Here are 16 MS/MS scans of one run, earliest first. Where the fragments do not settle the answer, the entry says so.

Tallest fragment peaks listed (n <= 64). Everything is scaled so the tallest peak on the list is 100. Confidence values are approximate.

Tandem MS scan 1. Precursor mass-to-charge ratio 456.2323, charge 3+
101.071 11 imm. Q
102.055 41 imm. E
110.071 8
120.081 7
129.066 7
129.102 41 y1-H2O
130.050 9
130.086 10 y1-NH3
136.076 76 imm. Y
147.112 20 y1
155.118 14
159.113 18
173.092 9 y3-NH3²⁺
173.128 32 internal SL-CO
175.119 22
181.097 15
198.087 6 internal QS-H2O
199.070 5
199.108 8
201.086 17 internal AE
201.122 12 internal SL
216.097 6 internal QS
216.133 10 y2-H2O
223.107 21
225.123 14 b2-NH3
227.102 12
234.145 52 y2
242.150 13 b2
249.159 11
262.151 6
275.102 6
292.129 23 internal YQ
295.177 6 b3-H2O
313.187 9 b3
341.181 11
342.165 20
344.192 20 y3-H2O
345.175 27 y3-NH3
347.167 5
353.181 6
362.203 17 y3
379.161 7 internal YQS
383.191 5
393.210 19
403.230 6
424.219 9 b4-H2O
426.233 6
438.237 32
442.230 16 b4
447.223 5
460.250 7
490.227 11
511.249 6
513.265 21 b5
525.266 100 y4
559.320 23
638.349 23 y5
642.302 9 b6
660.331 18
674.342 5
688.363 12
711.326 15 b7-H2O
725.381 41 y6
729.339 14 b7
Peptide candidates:
- (+26)-SKAEAESLYQSK - probable, 85%
Modifications: an acetaldehyde adduct on the N-terminus; Theoretical neutral mass: 1365.6776 Da; Protein match: Keratin, type II cytoskeletal 1 (KRT1, P04264); Residues whose order the peaks leave open: S1-K2

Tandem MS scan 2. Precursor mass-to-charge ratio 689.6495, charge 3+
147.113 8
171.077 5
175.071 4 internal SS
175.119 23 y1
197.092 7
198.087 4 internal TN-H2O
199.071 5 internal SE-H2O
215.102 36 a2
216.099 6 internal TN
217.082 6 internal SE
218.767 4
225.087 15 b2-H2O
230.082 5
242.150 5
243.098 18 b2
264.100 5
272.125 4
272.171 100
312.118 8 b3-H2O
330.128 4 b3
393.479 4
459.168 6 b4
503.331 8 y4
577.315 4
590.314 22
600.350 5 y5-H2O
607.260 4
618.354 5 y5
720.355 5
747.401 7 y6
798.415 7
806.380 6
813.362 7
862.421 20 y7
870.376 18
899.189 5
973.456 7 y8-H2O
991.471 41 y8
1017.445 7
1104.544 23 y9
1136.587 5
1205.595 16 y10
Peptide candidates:
- (+26)-ESSESTNTTIEDEDTKVR - probable, 85%
Modifications: an acetaldehyde adduct on the N-terminus; Theoretical neutral mass: 2065.9288 Da; Protein match: Calcium/calmodulin-dependent protein kinase type II subunit alpha (Camk2a, P11798); Residues whose order the peaks leave open: E1-S2, S5-T8, T15-V17

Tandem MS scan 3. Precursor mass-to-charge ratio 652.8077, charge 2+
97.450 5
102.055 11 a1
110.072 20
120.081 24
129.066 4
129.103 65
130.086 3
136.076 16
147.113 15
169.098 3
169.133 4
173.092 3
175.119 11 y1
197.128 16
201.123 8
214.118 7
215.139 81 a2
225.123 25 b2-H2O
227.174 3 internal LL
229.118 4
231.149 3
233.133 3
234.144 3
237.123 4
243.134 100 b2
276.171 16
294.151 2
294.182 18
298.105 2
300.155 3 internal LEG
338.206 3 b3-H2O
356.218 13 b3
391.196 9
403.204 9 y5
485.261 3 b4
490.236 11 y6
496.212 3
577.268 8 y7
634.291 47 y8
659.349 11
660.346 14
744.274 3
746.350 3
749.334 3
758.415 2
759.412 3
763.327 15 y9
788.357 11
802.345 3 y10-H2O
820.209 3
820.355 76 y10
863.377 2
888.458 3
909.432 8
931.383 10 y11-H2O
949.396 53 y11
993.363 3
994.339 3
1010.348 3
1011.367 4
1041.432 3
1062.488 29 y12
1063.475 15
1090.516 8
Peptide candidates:
- (ac)-SLLEGEGSSGGGGR - probable, 85%
Modifications: acetylation on the N-terminus; Theoretical neutral mass: 1303.6004 Da; Protein match: Keratin, type I cytoskeletal 10 (KRT10, P13645); Residues whose order the peaks leave open: S1-L2

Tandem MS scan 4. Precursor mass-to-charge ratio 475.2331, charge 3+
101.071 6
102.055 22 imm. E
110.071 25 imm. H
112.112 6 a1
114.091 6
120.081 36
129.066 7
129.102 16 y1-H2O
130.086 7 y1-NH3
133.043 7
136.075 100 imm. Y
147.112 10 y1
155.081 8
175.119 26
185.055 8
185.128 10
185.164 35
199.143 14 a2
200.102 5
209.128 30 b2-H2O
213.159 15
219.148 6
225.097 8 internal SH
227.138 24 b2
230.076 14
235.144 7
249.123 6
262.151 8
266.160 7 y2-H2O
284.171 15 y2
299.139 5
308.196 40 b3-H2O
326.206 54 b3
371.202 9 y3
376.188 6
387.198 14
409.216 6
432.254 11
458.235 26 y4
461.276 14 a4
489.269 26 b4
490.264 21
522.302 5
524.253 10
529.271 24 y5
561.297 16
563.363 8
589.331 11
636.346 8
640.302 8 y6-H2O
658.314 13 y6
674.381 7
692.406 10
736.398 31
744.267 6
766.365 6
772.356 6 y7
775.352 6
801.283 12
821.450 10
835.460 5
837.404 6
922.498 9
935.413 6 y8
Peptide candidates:
- (+26)-ISVYYNEASSHK - probable, 90%
Modifications: an acetaldehyde adduct on the N-terminus; Theoretical neutral mass: 1422.6779 Da; Protein match: Tubulin beta-3 chain (Tubb3, Q9ERD7); Residues whose order the peaks leave open: I1-S2

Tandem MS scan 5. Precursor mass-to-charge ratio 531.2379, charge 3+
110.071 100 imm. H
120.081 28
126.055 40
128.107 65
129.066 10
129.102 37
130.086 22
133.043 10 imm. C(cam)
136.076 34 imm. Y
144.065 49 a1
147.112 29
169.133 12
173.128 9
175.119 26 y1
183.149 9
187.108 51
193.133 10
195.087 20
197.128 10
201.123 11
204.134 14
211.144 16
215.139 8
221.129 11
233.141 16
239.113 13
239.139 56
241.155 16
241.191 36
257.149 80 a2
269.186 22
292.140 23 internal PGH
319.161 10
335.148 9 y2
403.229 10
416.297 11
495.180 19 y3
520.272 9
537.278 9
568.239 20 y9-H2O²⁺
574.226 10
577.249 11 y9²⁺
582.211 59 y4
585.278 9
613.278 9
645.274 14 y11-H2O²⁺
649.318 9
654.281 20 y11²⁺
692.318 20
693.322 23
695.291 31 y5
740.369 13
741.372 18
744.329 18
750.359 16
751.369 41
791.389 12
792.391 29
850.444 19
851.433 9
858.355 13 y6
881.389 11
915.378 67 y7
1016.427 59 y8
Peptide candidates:
- (ac)-ELPGHTGYLSC(cam)C(cam)R - probable, 85%
Modifications: acetylation on the N-terminus, carbamidomethylation on C11 and carbamidomethylation on C12; Theoretical neutral mass: 1590.6919 Da; Residues whose order the peaks leave open: E1-L2, P3-G4

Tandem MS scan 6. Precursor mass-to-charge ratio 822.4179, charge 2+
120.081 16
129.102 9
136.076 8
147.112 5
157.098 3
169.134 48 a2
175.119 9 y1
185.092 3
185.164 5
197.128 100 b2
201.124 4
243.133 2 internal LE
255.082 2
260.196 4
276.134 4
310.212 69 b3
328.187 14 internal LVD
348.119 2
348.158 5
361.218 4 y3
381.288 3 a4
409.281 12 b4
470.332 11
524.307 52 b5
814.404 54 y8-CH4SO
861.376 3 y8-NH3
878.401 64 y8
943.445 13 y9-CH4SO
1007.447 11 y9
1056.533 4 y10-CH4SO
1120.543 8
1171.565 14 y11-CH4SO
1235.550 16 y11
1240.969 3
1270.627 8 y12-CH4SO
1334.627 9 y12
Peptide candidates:
- (+26)-AVLVDLEPGTM(ox)DSVR - uncertain, 55%
- (+26)-AVLVDLEP(ox)GTMDSVR - outside chance, 35%
These differ only in where the modification sits.

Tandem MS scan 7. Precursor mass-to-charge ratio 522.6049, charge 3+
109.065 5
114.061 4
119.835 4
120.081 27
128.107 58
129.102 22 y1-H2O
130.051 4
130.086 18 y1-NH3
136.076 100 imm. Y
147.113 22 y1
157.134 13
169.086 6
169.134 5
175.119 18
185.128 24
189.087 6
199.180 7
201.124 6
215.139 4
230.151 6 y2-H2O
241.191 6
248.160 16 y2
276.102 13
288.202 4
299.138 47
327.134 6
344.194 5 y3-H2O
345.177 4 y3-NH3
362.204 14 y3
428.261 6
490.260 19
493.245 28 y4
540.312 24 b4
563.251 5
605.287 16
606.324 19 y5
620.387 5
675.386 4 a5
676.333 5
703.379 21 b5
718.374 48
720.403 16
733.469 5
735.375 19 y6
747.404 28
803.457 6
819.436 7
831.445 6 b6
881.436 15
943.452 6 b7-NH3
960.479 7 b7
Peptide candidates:
- (fo)-LLREYQELMNTK - favoured, 80%

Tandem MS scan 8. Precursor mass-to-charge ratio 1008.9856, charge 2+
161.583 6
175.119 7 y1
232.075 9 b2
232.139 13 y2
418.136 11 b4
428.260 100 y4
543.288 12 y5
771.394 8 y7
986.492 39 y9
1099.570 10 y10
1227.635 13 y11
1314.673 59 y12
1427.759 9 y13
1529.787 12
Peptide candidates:
- AC(cam)ADATLSQITNN(deam)IDPVGR - favoured, 75%
- AC(cam)ADATLSQITN(deam)NIDPVGR - outside chance, 20%
These differ only in where the modification sits.
Protein match: Guanine nucleotide-binding protein G(I)/G(S)/G(T) subunit beta-1 (Gnb1, P62874)

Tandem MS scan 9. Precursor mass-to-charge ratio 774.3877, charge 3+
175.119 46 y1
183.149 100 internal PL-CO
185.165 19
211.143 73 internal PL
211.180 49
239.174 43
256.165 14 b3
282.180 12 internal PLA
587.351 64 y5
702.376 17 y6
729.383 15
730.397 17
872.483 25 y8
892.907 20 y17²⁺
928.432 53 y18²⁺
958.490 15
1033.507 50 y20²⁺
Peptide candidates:
- GVVPLAGTDGETTTQGLDGLLER + a sodium ion in place of a proton (+21.982 Da) (site open) - uncertain, 40%

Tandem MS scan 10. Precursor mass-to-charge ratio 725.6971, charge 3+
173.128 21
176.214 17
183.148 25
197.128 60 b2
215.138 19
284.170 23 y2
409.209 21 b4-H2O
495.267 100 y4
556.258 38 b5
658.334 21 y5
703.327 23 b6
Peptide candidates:
- (+26)-LGTEEFPLIDQTFYPNHK - uncertain, 40%

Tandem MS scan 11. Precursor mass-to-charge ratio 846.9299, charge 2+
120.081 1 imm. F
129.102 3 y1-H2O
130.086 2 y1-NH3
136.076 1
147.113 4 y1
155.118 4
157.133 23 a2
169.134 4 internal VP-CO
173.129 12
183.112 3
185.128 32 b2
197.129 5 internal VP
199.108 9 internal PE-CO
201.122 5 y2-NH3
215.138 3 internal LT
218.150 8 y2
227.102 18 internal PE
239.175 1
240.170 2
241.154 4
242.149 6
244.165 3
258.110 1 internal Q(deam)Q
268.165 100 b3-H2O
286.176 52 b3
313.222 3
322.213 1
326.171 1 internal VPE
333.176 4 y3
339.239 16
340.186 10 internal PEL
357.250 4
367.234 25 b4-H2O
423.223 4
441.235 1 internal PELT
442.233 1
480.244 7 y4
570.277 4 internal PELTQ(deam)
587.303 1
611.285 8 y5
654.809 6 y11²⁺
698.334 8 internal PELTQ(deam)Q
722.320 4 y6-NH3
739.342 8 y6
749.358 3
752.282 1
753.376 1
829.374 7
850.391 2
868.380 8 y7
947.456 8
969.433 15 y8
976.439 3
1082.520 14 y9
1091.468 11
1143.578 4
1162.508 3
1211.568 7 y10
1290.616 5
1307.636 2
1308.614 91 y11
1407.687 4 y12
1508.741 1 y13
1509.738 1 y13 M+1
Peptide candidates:
- ALTVPELTQ(deam)QMFDAK - secure, 98%
Modifications: deamidation on Q9; Theoretical neutral mass: 1691.8440 Da; Residues whose order the peaks leave open: A1-L2

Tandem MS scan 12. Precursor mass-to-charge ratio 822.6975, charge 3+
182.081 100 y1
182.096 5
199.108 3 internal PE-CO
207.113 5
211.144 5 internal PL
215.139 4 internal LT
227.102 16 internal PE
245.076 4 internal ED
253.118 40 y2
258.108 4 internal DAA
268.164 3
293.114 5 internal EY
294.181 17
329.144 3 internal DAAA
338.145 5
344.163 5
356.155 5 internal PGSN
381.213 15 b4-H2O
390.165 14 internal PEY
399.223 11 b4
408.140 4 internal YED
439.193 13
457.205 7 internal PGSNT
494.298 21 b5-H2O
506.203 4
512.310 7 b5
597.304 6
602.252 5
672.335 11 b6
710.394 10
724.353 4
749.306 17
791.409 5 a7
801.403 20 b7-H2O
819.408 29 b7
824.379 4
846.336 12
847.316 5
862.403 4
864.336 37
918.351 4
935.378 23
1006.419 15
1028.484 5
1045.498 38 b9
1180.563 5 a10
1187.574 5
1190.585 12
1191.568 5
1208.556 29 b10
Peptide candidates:
- SPLTIC(cam)FPEYPGSNTYEDAAAY - probable, 90%
Modifications: carbamidomethylation on C6; Theoretical neutral mass: 2465.0733 Da; Protein match: Guanine nucleotide-binding protein G(o) subunit alpha (Gnao1, P18872); Residues whose order the peaks leave open: S1-T4, P8-E9, P11-A20

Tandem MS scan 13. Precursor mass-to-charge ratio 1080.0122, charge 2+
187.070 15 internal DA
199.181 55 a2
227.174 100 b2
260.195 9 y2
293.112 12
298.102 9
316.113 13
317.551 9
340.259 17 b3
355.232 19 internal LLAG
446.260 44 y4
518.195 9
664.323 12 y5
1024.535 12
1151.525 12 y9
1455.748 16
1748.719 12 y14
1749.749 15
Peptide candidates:
- LLLAGYDDFNC(cam)NVW(diox)DALK - uncertain, 40%

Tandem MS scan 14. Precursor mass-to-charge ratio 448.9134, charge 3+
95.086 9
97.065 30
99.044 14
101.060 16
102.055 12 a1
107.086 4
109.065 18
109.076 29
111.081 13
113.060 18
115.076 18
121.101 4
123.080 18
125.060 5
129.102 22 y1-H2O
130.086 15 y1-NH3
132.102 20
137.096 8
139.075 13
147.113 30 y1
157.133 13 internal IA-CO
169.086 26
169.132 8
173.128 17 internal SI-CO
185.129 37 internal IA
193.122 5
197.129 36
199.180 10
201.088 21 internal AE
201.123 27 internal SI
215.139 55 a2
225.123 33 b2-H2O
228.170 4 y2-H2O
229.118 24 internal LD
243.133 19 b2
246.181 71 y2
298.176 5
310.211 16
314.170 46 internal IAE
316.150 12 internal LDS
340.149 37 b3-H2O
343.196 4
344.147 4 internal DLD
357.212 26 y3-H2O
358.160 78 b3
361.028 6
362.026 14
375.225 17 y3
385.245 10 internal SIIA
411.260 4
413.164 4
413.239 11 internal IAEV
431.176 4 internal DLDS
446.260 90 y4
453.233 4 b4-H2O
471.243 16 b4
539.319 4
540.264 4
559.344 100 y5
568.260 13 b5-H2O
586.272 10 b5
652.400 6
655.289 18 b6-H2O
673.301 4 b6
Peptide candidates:
- (ac)-SLDLDSIIAEVK - probable, 85%
Modifications: acetylation on the N-terminus; Theoretical neutral mass: 1343.7184 Da; Residues whose order the peaks leave open: S1-L2

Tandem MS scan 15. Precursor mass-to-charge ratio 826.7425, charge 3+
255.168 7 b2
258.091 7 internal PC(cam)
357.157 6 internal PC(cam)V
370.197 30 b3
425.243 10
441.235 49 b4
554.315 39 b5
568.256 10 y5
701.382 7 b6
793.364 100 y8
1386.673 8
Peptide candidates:
- (ac)-VLDALFPC(cam)VQGGTTAIPGAFGC(cam)GK - uncertain, 40%

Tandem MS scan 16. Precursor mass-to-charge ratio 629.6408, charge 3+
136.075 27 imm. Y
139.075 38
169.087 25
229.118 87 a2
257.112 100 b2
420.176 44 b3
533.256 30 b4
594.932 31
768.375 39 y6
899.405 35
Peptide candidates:
- (ac)-DVYIVQDLMETDLYK - uncertain, 40%

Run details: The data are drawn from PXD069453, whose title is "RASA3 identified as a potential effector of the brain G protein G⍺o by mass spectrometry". The sample was prepared from Mus musculus. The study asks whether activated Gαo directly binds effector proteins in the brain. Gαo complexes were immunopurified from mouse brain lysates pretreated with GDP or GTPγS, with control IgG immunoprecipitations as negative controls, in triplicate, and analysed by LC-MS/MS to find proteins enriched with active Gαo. The sample: material: whole brain lysate immunoprecipitate; treatment: anti-Gαo IP, GDP; dose: 100 µM nucleotide; extract: gel plug in-gel tryptic digest. The proteins were cleaved with trypsin. Source instrument: Q Exactive Plus.